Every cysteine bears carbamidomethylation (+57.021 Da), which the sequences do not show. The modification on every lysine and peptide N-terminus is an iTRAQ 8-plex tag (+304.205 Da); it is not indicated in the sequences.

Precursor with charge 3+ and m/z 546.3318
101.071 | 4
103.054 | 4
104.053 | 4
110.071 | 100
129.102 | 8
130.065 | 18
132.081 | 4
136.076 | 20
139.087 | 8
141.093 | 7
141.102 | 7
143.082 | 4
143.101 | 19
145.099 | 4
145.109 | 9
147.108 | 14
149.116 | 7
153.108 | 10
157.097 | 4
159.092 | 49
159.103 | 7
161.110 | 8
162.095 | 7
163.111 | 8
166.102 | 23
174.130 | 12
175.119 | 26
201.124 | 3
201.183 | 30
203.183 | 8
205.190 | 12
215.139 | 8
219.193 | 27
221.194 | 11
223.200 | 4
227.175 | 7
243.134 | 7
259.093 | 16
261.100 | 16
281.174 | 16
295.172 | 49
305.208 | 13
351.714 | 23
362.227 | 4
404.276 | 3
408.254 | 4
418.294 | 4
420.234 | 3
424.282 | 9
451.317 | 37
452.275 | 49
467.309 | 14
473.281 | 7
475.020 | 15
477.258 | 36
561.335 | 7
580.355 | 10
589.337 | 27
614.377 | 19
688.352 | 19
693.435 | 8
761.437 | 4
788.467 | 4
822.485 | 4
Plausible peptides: {"FHLLELEK": "99%"}
Theoretical neutral mass: 1635.9810 Da
Precursor error: -4.5 ppm
Cleavages seen: 7 of 7
Precursor neutral mass: 1635.974 Da
Annotation: 110.071: Imm-H | 295.172: b(2)^2+ | 351.714: b(3)^2+ | 408.254: b(4)^2+ | 424.282: a(1) | 451.317: y(1) | 452.275: b(1) | 561.335: a(2) | 580.355: y(2) | 589.337: b(2) | 693.435: y(3) | 822.485: y(4)

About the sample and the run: Digestion enzyme: trypsin. The peptides were measured on Q Exactive.